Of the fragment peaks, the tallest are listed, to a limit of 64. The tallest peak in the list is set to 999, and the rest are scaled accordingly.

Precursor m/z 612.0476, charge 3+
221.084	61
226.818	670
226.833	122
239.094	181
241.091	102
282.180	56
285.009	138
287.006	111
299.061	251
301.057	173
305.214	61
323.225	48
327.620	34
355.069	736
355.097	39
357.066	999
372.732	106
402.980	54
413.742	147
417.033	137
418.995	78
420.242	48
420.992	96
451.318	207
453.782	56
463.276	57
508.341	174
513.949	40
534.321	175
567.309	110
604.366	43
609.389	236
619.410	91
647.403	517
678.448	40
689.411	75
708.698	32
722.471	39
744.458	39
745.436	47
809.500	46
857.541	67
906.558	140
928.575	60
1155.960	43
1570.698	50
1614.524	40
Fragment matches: internal-PLA = 282.180, intact tag = 305.214, y1 = 451.318, y6++ = 453.782, y2 = 508.341, b3 = 534.321, y3 = 609.389, a4 = 619.410, b4 = 647.403, y4 = 722.471, b5 = 744.458, y5 = 809.500, b6 = 857.541, y6 = 906.558, b7 = 928.575
Potential peptides:
1. (+304.21)-TAGIPLAPSLTGK(+304.21)	firm
Precursor mass error: -0.6 ppm
Matched intensity: 29%
Bonds covered: 10 of 12
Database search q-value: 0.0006
Source protein: Methylated-DNA--protein-cysteine methyltransferase (Bd0252, Q6MR47)
Order not fixed by the main ion series: T1-G3

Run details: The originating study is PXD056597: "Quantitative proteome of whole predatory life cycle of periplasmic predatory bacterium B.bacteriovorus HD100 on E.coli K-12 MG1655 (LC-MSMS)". Species of origin: Bdellovibrio bacteriovorus HD100. Sample conditions: strain: HD100 and K-12 MG1655; material: cell pellet; genotype: wild type; medium: Ca/HEPES buffer. The proteins were cleaved with trypsin. Mass spectrometer used: Orbitrap Fusion Lumos.